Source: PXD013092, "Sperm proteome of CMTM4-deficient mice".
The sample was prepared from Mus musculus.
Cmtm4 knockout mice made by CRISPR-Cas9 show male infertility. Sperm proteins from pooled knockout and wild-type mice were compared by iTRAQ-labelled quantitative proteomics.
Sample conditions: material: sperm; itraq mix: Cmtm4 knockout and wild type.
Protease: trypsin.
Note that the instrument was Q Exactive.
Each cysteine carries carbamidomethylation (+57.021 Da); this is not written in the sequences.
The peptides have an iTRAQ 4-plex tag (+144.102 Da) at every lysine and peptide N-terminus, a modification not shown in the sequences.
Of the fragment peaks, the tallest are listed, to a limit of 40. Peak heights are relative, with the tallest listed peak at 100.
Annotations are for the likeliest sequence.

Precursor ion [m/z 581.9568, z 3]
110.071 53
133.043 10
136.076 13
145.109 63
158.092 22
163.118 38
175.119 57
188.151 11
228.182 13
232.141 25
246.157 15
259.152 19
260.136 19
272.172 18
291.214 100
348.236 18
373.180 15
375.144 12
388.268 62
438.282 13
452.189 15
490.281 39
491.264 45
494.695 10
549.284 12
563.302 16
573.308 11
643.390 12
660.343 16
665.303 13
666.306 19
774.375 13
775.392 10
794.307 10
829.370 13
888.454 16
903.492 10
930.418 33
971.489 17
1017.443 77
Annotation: 291.21 is y1; 388.27 is y2; 643.39 is y5; 794.31 is b5; 494.70 is b7++; 110.07 is immonium H; 133.04 is immonium C(cam); 145.11 is intact tag
Proposed sequence: CNCQSHGIPASPK (good)
PTMs: only the fixed ones | Molecular formula: C66[13C]6H118N22[15N]2O22S2 | Calculated monoisotopic mass: 1742.8436 Da | Intensity explained: 32% | Bonds covered: 5 of 12 | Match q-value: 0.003 | Source protein: Integrin beta-1 (Itgb1, P09055) | Order taken from the database: C1-S5, H6-G7, P9-S11